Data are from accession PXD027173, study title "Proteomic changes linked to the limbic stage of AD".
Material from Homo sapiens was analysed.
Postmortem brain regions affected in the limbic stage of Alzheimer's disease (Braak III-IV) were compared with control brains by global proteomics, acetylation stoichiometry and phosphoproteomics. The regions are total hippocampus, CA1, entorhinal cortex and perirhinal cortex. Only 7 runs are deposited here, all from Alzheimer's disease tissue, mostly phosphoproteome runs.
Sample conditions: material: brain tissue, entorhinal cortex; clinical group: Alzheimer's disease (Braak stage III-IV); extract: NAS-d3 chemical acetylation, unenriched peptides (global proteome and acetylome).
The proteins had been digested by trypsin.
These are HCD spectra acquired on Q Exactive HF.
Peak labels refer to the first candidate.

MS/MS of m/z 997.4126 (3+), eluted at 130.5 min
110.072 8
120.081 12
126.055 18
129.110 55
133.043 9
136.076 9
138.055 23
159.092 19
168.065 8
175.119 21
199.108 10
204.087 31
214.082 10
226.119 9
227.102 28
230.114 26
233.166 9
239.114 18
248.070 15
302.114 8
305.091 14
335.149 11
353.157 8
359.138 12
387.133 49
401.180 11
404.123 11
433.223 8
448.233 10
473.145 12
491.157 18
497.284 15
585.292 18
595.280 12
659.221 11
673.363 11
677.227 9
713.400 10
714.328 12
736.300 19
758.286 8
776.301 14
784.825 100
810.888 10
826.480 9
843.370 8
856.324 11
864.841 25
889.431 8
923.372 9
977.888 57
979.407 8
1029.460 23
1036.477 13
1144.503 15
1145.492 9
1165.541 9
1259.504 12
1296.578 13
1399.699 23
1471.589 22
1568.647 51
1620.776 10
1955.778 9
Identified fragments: imm(H) 110.07 | imm(F) 120.08 | imm(C(cam)) 133.04 | imm(W) 159.09 | y1 175.12 | int(PE-CO) 199.11 | int(PE) 227.10 | b2 248.07 | int(DW) 302.11 | b3 305.09 | y2 335.15 | int(PEC[Carbamidomethyl]) 387.13 | int(DWV) 401.18 | int(C[Carbamidomethyl]GAD) 404.12 | int(WVF) 433.22 | y3 448.23 | b5-H2O 473.15 | b5 491.16 | y4 585.29 | b6-H2O 659.22 | y5 714.33 | y11 2+ 736.30 | b7-H2O 758.29 | b7 776.30 | y12 2+ 784.83 | y6 843.37 | y13-NH3 2+ 856.32 | y13 2+ 864.84 | b8 923.37 | y15 2+ 977.89 | y7 1029.46 | y9 1259.50 | y11 1471.59 | y12 1568.65
Possible peptides:
* SC[Carbamidomethyl]GADWVFIPEC[Carbamidomethyl]PPDDDWEEHLC[Carbamidomethyl]R (prob. 0.99)
Mods: carbamidomethylation on C2, carbamidomethylation on C12 and carbamidomethylation on C23
Chemical formula: C129H180N34O43S3
Error: +1.8 ppm
Bond coverage: 17 of 23
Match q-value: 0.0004
Species: Homo sapiens
Observed mass: 2989.216 Da
Specificity: one end was not made by the enzyme